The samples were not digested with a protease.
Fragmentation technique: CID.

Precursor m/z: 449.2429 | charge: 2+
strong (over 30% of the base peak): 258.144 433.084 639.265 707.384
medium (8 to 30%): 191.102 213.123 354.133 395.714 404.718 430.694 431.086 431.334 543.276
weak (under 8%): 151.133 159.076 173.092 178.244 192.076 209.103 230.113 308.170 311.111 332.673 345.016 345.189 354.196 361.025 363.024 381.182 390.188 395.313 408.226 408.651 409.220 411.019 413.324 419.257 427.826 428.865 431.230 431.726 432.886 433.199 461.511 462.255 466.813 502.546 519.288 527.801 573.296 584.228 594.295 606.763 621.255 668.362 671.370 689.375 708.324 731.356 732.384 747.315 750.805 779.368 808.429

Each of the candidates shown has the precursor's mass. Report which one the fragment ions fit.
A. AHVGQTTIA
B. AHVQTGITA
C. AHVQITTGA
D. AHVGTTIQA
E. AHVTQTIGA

AHVQTGITA, candidate B.

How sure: 0.99
Fragment annotation: 173.092 is y2-H2O | 191.102 is y2 | 209.103 is b2 | 308.170 is b3 | 345.189 is b7-H2O++ | 354.196 is b7++ | 395.714 is b8-H2O++ | 404.718 is b8++ | 462.255 is y5 | 594.295 is b6 | 671.370 is y7-H2O | 689.375 is y7 | 707.384 is b7 | 808.429 is b8
Likely co-fragmented peptide: SAVPSTSTM(+15.99)/2 at m/z 448.70, with 159.076 is b2 | 258.144 is b3 | 354.133 is y3 | 543.276 is b6 | 639.265 is y6 | 731.356 is b8